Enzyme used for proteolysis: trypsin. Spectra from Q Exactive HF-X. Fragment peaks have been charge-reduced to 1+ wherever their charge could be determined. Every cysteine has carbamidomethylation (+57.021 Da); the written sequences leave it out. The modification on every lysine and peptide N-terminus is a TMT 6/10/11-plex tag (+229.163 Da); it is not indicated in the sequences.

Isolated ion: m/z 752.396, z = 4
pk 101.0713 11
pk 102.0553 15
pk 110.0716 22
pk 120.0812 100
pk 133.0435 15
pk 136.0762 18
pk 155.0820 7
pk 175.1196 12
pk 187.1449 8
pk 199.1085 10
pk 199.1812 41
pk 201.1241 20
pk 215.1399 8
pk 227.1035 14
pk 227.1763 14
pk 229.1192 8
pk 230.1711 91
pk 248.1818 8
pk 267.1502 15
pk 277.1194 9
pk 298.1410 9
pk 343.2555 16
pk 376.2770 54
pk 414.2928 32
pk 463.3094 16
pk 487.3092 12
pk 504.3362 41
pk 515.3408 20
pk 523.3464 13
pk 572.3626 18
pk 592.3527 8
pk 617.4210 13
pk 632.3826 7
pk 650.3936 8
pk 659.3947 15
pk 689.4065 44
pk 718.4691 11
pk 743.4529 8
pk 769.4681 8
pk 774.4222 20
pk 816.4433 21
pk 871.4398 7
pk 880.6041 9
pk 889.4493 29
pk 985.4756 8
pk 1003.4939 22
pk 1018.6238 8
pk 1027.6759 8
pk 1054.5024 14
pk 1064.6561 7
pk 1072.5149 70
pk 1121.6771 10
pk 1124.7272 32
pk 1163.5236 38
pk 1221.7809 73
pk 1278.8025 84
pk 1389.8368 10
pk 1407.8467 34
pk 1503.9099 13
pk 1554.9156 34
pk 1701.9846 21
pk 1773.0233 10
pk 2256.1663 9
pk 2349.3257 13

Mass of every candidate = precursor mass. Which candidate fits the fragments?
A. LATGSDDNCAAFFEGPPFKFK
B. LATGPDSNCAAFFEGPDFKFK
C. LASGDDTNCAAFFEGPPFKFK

Option: A; peptide: LATGSDDNCAAFFEGPPFKFK.

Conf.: 0.99
Peak identities: Imm-E (102.0553); Imm-F (120.0812); Imm-C(cam) (133.0435); int GP (155.0820); whole tag (230.1711); int FE (277.1194); b1 (343.2555); y1 (376.2770); b2 (414.2928); b3 (515.3408); y2 (523.3464); b4 (572.3626); b5 (659.3947); b6 (774.4222); b7-H2O (871.4398); y3 (880.6041); b7 (889.4493); b8-H2O (985.4756); b8 (1003.4939); y4 (1027.6759); y5 (1124.7272); b9 (1163.5236); y6 (1221.7809); y7 (1278.8025); y8-H2O (1389.8368); y8 (1407.8467); y9 (1554.9156); y10 (1701.9846); y11 (1773.0233)